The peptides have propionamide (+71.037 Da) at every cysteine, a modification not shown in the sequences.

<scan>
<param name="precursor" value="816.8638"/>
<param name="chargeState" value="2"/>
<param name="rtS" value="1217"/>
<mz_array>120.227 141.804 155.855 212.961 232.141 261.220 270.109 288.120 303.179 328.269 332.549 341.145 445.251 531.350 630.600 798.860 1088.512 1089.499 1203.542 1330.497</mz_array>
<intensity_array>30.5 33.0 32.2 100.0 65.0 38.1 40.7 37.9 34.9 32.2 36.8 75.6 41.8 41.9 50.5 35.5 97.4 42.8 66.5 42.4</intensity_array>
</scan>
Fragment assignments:
y2 232.141
y3 303.179
y5 445.251
y12 1088.512
y13 1203.542
b3 288.120
b3-H2O 270.109
b4-H2O 341.145
ID: DATAADGGSQDAQAAAGR
P(correct): 90%
Calculated monoisotopic mass: 1631.7136 Da; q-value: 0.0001

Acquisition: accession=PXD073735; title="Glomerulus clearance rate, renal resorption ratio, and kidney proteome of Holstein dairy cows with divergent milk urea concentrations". Sample origin: Bos taurus. Recorded for this sample: strain: German Holstein; material: kidney cortex and medulla; medium: total mixed ration, 15% crude protein. Protein cleavage by trypsin. Acquired on Q Exactive HF.